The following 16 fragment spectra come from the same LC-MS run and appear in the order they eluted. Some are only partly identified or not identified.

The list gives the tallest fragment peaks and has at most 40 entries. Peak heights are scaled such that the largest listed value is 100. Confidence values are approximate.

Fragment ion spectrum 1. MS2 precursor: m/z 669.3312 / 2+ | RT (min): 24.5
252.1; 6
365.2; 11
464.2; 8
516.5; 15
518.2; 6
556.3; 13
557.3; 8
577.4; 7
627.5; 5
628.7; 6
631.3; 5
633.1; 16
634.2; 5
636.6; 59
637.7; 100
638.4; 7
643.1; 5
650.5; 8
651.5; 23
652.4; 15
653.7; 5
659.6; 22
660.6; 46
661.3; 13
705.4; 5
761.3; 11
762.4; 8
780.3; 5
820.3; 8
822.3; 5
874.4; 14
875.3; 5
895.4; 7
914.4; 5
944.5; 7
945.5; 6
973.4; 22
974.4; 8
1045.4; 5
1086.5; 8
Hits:
- NHIVIQN[Deamidated]DNNR (95%)
Chemical formula: C54H88N20O20
Intensity explained: 34%
Measured neutral mass: 1336.648 Da
Order not fixed by the main ion series: N1-H2, D8-R11
Fragment ions: b2 252.1; b3 365.2; b4 464.2; y4 518.2; b5 577.4; y5 633.1; y5 isotope 634.2; precursor-H2O^2 660.6; b6 705.4; y6 761.3; b7 820.3; y7 874.4; y7 isotope 875.3; y8 973.4; y8 isotope 974.4; y9 1086.5

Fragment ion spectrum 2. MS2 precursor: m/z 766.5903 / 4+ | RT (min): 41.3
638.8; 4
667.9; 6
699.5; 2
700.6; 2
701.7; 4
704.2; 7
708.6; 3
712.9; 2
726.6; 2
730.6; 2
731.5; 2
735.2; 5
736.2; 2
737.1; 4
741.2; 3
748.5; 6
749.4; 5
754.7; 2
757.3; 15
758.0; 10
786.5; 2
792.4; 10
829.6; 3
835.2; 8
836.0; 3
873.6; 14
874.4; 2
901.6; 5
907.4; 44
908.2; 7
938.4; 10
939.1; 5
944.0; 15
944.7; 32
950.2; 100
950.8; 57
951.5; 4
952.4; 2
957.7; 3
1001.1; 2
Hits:
- TLETDEGNTTSPTDKTENGTDEHVEGER as its M+1 isotope (75%)
Measured neutral mass: 3062.332 Da (M+1 peak)
Fragment ions: y24^3 873.6; y25^3 907.4; y26^3 950.2

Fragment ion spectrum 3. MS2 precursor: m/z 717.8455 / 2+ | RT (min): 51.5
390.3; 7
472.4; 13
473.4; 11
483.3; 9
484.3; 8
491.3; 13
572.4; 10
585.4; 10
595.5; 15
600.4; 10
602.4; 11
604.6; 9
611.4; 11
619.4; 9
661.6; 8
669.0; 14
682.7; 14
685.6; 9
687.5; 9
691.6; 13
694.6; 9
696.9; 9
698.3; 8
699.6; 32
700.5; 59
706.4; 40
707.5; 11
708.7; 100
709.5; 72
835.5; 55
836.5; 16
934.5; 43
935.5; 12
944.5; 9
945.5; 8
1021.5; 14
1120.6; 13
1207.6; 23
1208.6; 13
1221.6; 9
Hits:
- INSWVSQ[Deamidated]QTENK (85%)
- INSWVSQQ[Deamidated]TENK (15%)
Chemical formula: C61H95N17O23
Intensity explained: 51%
Measured neutral mass: 1433.676 Da
Order not fixed by the main ion series: E10-K12
Fragment ions under the best match: y3 390.3; b4-H2O 483.3; y4 491.3; a5 572.4; y10-H2O^2 595.5; b5 600.4; y5-NH3 602.4; y10^2 604.6; y5 619.4; y11^2 661.6; b6 687.5; precursor-H2O^2 708.7; y7 835.5; y7 isotope 836.5; y8 934.5; y8 isotope 935.5; b8 944.5; y9 1120.6; y10 1207.6; y10 isotope 1208.6

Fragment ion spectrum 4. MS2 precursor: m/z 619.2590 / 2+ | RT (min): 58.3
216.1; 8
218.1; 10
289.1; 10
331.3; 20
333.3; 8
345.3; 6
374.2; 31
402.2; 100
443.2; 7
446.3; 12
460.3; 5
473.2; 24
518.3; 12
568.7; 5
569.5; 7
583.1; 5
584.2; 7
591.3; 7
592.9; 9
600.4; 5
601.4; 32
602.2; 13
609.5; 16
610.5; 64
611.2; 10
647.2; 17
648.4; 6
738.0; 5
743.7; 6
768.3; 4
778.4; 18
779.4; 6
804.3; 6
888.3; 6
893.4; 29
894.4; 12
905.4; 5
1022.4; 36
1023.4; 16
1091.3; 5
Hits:
- TNEDMENAWK (99%)
Chemical formula: C51H76N14O20S
Intensity explained: 46%
Measured neutral mass: 1236.503 Da
Cleavage: one end was not made by the enzyme
Order not fixed by the main ion series: N7-A8
Fragment ions: b2 216.1; y2 333.3; b3 345.3; b4-NH3 443.2; b4 460.3; y4 518.3; y9^2 568.7; b5 591.3; precursor-H2O^2 610.5; y5 647.2; y5 isotope 648.4; y6 778.4; y6 isotope 779.4; b8-NH3 888.3; y7 893.4; y7 isotope 894.4; b8 905.4; y8 1022.4; y8 isotope 1023.4; b9 1091.3

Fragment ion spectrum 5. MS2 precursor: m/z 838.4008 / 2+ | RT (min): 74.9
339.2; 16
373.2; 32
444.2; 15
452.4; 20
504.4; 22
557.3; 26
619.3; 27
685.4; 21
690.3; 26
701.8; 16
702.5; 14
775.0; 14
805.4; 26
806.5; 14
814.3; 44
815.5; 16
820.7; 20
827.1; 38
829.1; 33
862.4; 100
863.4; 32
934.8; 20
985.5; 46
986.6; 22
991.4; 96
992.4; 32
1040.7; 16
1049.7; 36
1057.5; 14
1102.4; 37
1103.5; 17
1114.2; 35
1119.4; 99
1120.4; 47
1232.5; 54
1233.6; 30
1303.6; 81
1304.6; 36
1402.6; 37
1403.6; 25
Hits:
- C[Propionamide]VVALQEGDADTLDR (75%)
Measured neutral mass: 1674.787 Da
Fragment ions: b3 373.2; b4 444.2; y4 504.4; b5 557.3; y5 619.3; b6 685.4; y6 690.3; y13^2 701.8; y7 805.4; y7 isotope 806.5; b7 814.3; b7 isotope 815.5; precursor-H2O^2 829.1; y8 862.4; y8 isotope 863.4; y9 991.4; y9 isotope 992.4; b10 1057.5; y10 1119.4; y10 isotope 1120.4; y11 1232.5; y11 isotope 1233.6; y12 1303.6; y12 isotope 1304.6; y13 1402.6; y13 isotope 1403.6

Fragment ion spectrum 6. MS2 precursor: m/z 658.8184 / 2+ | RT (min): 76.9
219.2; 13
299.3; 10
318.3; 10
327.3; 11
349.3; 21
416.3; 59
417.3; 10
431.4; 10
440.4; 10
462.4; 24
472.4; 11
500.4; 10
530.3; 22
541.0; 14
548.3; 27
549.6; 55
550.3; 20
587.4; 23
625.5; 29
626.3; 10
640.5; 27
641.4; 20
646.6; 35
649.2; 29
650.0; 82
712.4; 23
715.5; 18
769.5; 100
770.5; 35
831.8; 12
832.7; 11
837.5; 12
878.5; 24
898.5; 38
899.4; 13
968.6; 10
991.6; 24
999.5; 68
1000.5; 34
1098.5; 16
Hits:
- FAVTEGSYLC[Propionamide]R (75%)
Measured neutral mass: 1315.622 Da
Fragment ions: b2 219.2; b3 318.3; y2 349.3; y3 462.4; y8^2 500.4; b5-H2O 530.3; y9-H2O^2 541.0; b5 548.3; y9^2 549.6; b6-H2O 587.4; y4 625.5; y4 isotope 626.3; precursor-H2O^2 650.0; y5 712.4; y6 769.5; y6 isotope 770.5; b8-H2O 837.5; y7 898.5; y7 isotope 899.4; b9 968.6; y8 999.5; y8 isotope 1000.5; y9 1098.5

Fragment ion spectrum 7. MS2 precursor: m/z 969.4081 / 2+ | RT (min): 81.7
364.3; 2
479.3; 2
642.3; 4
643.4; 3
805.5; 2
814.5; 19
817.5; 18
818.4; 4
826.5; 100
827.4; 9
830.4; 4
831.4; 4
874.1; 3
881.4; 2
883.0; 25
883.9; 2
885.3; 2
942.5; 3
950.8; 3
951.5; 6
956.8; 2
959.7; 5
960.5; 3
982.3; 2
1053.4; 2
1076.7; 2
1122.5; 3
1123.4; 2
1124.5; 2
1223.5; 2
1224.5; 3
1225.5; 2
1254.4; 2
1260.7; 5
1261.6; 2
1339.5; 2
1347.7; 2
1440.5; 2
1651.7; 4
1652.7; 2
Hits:
- ATLPN[Deamidated]TDTYEGMYDC[Carbamidomethyl]GK as its M+1 isotope (90%)
Chemical formula: C81H121N19O32S2
Intensity explained: 64%
Measured neutral mass: 1936.802 Da (M+1 peak)
Order not fixed by the main ion series: A1-T2, P4-T8, Y9-E10, G11-M12, C15-K17
Fragment ions: y3 364.3; y4 479.3; y5 642.3; y14-H2O^2 817.5; y14^2 826.5; y7 830.4; y15^2 883.0; y8-NH3 942.5; y9 1122.5; y9 isotope 1123.4; b13-H2O 1440.5; y14 1651.7; y14 isotope 1652.7

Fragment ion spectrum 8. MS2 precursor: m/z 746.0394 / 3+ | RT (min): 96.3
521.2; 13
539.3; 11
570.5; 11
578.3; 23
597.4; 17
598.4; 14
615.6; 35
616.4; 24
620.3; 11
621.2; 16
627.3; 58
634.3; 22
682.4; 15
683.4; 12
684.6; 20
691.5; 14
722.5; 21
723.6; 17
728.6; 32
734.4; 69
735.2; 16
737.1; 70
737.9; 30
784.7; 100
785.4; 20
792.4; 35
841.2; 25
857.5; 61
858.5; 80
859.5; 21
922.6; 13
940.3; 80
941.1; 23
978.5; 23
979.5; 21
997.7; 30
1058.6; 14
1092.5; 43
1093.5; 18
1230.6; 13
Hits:
- QNDPTLSLQVC[Propionamide]DEPLHSLR (35%)
Measured neutral mass: 2235.096 Da
Fragment ions: b5-NH3 539.3; y10^2 620.3; y11^2 or b12-H2O^2 684.6; y6 722.5; y13^2 784.7; y14^2 841.2; b16-H2O^2 922.6; y16^2 940.3; y17^2 997.7

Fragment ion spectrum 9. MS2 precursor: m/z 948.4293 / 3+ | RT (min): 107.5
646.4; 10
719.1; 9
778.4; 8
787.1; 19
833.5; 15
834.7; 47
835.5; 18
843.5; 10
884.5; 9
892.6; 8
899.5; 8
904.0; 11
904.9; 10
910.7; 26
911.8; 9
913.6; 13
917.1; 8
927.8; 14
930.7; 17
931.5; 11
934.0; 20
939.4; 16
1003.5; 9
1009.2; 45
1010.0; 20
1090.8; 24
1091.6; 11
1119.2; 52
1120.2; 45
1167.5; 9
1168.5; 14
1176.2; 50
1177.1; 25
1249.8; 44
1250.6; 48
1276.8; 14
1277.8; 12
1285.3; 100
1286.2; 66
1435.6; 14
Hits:
- LC[Carbamidomethyl]AFN[Deamidated]GYDSEIHPGISQEFQTAAMR (70%)
Measured neutral mass: 2842.266 Da
Fragment ions: b6-H2O 646.4; y14^2 787.1; y15^2 843.5; y18^2 1009.2; y19^2 1090.8; y20^2 1119.2; y10 1168.5; y21^2 1176.2; y22^2 1249.8; y23-H2O^2 1276.8; y23^2 1285.3; y13 1435.6

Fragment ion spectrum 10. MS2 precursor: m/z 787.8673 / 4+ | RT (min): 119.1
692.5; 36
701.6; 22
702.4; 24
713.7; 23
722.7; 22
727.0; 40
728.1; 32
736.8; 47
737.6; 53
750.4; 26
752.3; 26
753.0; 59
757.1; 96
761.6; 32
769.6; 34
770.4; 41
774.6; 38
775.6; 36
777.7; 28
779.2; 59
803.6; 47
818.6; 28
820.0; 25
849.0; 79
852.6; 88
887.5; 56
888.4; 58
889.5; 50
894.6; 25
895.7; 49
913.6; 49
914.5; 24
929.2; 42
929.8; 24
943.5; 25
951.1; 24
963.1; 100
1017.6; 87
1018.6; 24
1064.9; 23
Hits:
- N[Deamidated]FTTEFPEDKIELAEDNPHNLEFNQR (35%)
Measured neutral mass: 3147.440 Da
Fragment ions: b12^2 727.0; y14^2 849.0; y15^2 913.6

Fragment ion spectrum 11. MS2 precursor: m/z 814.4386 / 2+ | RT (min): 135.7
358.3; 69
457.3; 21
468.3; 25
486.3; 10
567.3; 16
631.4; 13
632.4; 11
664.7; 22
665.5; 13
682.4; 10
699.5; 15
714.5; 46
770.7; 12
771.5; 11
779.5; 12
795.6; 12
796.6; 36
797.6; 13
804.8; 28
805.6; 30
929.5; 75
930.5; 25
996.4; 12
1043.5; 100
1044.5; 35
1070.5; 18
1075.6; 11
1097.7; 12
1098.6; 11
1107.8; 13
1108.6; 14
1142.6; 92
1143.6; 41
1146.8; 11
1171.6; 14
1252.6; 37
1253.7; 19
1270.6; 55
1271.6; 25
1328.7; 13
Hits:
- SLN[Deamidated]GIVNPFDLVPNK (95%)
Chemical formula: C74H118N18O23
Intensity explained: 76%
Measured neutral mass: 1626.863 Da
Order not fixed by the main ion series: S1-L2, N3-I5, F9-L11, P13-K15
Fragment ions: y3 358.3; y4 457.3; b5-H2O 468.3; b5 486.3; b6-H2O 567.3; b7-NH3 682.4; b7 699.5; y13^2 714.5; b8-NH3 779.5; b8 796.6; b8 isotope 797.6; precursor-H2O^2 805.6; y8 929.5; y8 isotope 930.5; y9 1043.5; y9 isotope 1044.5; y10 1142.6; y10 isotope 1143.6; b11 1171.6; b12-H2O 1252.6; b12 1270.6; b12 isotope 1271.6

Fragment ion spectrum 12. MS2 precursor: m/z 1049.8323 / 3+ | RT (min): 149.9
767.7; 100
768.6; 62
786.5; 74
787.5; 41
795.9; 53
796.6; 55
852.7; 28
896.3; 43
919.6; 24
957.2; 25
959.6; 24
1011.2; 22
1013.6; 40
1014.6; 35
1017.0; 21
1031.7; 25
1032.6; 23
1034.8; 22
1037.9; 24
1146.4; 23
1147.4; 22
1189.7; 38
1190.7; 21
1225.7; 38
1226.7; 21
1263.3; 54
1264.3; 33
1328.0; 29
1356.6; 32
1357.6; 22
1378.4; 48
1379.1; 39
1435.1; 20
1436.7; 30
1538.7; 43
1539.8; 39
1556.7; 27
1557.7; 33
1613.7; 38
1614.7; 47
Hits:
- DYLTEFSEHYASLGPPNPDN[Deamidated]LPEDGKLK (50%)
- DYLTEFSEHYASLGPPN[Deamidated]PDNLPEDGKLK (20%)
- DYLTEFSEHYASLGPPNPDNLPEDGKLK as its M+1 isotope (10%)
Measured neutral mass: 3146.475 Da
Fragment ions under the best match: y14^2 767.7; y7 786.5; y7 isotope 787.5; y15^2 796.6; y17^2 896.3; y25^3 919.6; y26^3 957.2; y19^2 1013.6; y21^2 1146.4; y24^2 1328.0; b11 1356.6; b11 isotope 1357.6; y26^2 1435.1; b13 1556.7; b14 1613.7; b14 isotope 1614.7

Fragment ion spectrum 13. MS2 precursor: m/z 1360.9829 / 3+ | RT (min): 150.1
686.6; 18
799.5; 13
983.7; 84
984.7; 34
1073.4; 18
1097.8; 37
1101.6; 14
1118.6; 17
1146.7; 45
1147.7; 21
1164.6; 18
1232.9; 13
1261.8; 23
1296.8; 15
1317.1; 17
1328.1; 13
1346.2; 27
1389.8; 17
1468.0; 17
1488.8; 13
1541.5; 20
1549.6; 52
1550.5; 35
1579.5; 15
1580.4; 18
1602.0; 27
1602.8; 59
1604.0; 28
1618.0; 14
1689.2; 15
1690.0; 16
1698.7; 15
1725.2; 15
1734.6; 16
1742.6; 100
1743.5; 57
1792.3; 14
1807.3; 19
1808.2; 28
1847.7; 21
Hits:
- LAGILEPNDGTC[Carbamidomethyl]HLN[Deamidated]GDGYYTEAEVQDYPSIGQIIQK as its M+1 isotope (80%)
- LAGILEPN[Deamidated]DGTC[Carbamidomethyl]HLNGDGYYTEAEVQDYPSIGQIIQK as its M+1 isotope (5%)
Measured neutral mass: 4079.927 Da (M+1 peak)
Fragment ions under the best match: y6 686.6; y7 799.5; y9 983.7; y9 isotope 984.7; y10 1146.7; y10 isotope 1147.7; y11 1261.8; b24^2 1296.8; b25^2 1346.2; y12 1389.8; b27^2 1468.0; y13 1488.8; b28^2 1549.6; y28^2 1579.5; y14 1618.0; y31^2 1742.6

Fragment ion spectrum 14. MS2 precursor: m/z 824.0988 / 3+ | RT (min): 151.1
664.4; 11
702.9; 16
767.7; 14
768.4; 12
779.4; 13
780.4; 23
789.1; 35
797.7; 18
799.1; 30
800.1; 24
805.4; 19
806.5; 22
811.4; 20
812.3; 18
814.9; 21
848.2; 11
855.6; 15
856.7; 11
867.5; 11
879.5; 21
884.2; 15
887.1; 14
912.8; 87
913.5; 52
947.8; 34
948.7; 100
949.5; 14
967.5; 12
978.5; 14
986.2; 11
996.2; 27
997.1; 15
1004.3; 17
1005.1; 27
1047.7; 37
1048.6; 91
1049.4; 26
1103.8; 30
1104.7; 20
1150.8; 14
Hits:
- GLGFSIAGGIGNQHIPGDN[Deamidated]GIFVTK (55%)
- GLGFSIAGGIGN[Deamidated]QHIPGDNGIFVTK (10%)
Measured neutral mass: 2469.275 Da
Fragment ions under the best match: y6 664.4; y7 779.4; b17^2 789.1; y18^2 912.8; y19^2 948.7; y20^2 1005.1; y10 or y21^2 1048.6; y23^2 1150.8

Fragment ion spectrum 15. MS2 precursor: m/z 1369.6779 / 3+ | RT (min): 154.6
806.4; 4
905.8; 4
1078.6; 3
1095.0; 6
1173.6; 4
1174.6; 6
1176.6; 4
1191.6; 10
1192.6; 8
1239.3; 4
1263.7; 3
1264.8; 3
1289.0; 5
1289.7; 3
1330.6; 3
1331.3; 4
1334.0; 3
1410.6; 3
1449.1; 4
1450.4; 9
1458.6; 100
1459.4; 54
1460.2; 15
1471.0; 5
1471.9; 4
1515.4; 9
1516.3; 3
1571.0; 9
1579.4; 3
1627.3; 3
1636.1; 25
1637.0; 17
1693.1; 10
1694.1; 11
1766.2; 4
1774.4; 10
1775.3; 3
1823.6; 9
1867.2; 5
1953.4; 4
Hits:
- SGNSDVYINQIPGGQYTNLQFQAFSLGLADQ[Deamidated]FEEVKK (30%)
- SGNSDVYINQIPGGQYTN[Deamidated]LQFQAFSLGLADQFEEVKK (20%)
- SGNSDVYINQIPGGQYTNLQFQ[Deamidated]AFSLGLADQFEEVKK (10%)
- SGNSDVYINQIPGGQYTNLQ[Deamidated]FQAFSLGLADQFEEVKK (10%)
Measured neutral mass: 4106.012 Da
Fragment ions under the best match: b10 1078.6; b11 1191.6; b11 isotope 1192.6; y11 1264.8; b12 1289.0; y25^2 1410.6; y26^2 1458.6; y27^2 1515.4; y30^2 1693.1; y31^2 1774.4

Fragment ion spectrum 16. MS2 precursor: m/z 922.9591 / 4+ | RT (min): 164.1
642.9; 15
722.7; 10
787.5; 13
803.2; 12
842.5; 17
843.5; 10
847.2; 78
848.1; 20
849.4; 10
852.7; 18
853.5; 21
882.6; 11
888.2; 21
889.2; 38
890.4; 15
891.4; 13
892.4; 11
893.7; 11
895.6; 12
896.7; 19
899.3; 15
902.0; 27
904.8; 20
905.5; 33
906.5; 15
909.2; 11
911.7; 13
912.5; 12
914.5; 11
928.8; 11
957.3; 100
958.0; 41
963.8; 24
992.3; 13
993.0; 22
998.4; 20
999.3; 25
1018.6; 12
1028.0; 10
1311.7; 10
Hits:
- AVDWWALGVLVYEMAAGYPPFFADQPIQIYEK as its M+1 isotope (70%)
- AVDWWALGVLVYEMAAGYPPFFADQPIQ[Deamidated]IYEK (5%)
Measured neutral mass: 3687.807 Da (M+1 peak)
Fragment ions under the best match: b7 842.5; b7 isotope 843.5; y14^2 847.2; b16^2 888.2; b8 899.3; y16^2 957.3; y17^2 992.3; b9 or b18^2 998.4; y8 1018.6; y18^2 1028.0

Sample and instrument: Organism(s): Magallana gigas. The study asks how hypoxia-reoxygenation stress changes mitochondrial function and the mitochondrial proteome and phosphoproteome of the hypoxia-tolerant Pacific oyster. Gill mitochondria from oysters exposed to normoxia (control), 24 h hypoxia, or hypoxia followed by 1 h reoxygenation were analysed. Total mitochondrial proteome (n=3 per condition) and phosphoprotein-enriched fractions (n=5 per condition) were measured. The sample: material: gill mitochondria; extract: phosphoprotein-enriched mitochondrial proteins. The sample was digested using trypsin. Spectra were acquired by CID fragmentation. Fragments were measured at unit resolution, so match them within 0.5 m/z.